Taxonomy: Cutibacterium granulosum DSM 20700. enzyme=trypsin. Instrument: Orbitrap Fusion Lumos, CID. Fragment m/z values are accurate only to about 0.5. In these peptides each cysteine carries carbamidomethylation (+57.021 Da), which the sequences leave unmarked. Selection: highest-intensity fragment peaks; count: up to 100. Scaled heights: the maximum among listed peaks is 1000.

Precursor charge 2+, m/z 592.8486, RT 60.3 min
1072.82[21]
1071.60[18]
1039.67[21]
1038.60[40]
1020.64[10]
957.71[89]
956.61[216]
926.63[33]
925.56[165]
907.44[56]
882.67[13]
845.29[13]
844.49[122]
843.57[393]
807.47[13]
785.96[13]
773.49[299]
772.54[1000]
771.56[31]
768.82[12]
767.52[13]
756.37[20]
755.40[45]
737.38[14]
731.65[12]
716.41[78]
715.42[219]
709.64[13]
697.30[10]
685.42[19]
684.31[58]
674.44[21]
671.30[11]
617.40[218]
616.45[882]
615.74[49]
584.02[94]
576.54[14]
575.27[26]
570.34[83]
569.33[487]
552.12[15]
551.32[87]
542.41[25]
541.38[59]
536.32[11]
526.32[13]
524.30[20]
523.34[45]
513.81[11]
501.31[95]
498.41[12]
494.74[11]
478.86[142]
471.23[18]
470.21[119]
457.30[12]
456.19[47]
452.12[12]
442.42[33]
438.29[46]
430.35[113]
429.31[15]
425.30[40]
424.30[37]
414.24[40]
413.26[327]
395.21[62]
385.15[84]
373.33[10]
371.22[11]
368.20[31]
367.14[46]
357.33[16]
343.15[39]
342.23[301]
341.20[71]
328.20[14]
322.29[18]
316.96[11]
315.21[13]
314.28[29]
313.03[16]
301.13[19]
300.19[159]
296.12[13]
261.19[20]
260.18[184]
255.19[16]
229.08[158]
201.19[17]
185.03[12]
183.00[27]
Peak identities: {"260.18": "y2+ +LK", "430.35": "y4+ +GI", "501.31": "y5+ +A", "616.45": "y6+ +N[+0.9840]", "715.42": "y7+ +V", "772.54": "y8+ +G", "843.57": "y9+ +A", "956.61": "y10+ +L", "478.86": "y10++", "229.08": "b2+ +LD", "342.23": "b3+ +L", "413.26": "b4+ +A", "470.21": "b5+ +G", "569.33": "b6+ +V", "684.31": "b7+ +N[+0.9840]", "755.40": "b8+ +A", "925.56": "b10+ +GI", "1038.60": "b11+ +L", "395.21": "b4-H2O+", "551.32": "b6-H2O+", "907.44": "b10-H2O+", "314.28": "a3+", "442.42": "a5+", "541.38": "a6+", "584.02": "prec-H2O++", "414.24": "b4+ M+1", "471.23": "b5+ M+1", "552.12": "b6-H2O+ M+1", "570.34": "b6+ M+1", "617.40": "y6+ M+1", "685.42": "b7+ M+1", "716.41": "y7+ M+1", "756.37": "b8+ M+1", "773.49": "y8+ M+1", "844.49": "y9+ M+1", "926.63": "b10+ M+1", "957.71": "y10+ M+1", "1039.67": "b11+ M+1"}
Shortlist: {"LDLAGVN[+0.9840]AGILK": "99%"}
PTMs: deamidation on N7
Elemental formula: C53H93N13O17
Precursor mass error: +1.2 ppm
Explained intensity: 83%
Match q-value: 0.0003
Stretches of unproven order: L1-D2, G9-I10